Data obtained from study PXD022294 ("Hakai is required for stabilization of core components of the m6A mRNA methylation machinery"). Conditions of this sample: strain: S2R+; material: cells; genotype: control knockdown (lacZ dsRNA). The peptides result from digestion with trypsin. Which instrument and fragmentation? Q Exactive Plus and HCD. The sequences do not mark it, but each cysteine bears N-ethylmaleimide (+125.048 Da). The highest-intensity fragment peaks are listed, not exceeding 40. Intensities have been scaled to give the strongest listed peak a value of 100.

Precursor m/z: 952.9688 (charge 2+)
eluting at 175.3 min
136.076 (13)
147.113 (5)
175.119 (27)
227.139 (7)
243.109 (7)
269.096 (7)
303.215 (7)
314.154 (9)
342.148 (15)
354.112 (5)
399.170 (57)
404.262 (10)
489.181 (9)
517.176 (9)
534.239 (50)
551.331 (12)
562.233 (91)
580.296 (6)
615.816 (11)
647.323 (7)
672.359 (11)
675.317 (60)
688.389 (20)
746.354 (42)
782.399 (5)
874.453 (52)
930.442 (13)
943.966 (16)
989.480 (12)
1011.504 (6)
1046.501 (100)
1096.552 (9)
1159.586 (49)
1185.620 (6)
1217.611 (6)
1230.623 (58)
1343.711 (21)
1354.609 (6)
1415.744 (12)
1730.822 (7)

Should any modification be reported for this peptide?
Modifications to report: none.

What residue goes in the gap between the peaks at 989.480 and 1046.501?
Observed 57.021, residue mass 57.021, matched to glycine (G).

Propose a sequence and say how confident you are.
* CLGYLAIGDGEHFTKR, 0.99

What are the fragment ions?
{"136.08": "imm. Y", "175.12": "y1", "303.22": "y2", "314.15": "a2", "342.15": "b2", "399.17": "b3", "404.26": "y3", "534.24": "a4", "551.33": "y4", "562.23": "b4", "580.30": "y10++", "615.82": "y11++", "647.32": "a5", "672.36": "y12++", "675.32": "b5", "688.39": "y5", "746.35": "b6", "782.40": "y14++", "874.45": "y7", "943.97": "parent-H2O++", "989.48": "y8", "1046.50": "y9", "1159.59": "y10", "1230.62": "y11", "1343.71": "y12", "1354.61": "b12", "1730.82": "b15"}

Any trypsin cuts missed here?
The enzyme failed to cut after K15, giving a count of 1.